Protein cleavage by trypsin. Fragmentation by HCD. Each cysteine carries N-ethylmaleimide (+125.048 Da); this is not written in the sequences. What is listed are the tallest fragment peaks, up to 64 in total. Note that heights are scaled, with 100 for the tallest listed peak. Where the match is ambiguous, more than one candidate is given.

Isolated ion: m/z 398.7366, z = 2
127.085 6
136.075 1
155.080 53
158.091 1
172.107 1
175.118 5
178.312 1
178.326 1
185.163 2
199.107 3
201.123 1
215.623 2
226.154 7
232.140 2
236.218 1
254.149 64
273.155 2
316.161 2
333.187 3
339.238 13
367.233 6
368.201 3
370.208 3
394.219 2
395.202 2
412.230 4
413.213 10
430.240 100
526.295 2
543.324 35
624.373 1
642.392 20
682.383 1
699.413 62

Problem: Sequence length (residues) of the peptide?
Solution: Residues: 8.

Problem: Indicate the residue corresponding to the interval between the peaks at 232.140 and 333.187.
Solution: The gap amounts to 101.047; the matching residue is threonine (T) at residue mass 101.048.

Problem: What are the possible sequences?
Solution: PGVIPTGR (confidence 0.99)

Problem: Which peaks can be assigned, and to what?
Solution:
* 127.09 = a_2
* 155.08 = b_2
* 158.09 = y_1-NH3
* 175.12 = y_1
* 199.11 = int(PT)
* 215.62 = y_4++
* 226.15 = a_3
* 232.14 = y_2
* 254.15 = b_3
* 316.16 = y_3-NH3
* 333.19 = y_3
* 339.24 = a_4
* 367.23 = b_4
* 412.23 = y_4-H2O
* 413.21 = y_4-NH3
* 430.24 = y_4
* 526.30 = y_5-NH3
* 543.32 = y_5
* 642.39 = y_6
* 682.38 = y_7-NH3
* 699.41 = y_7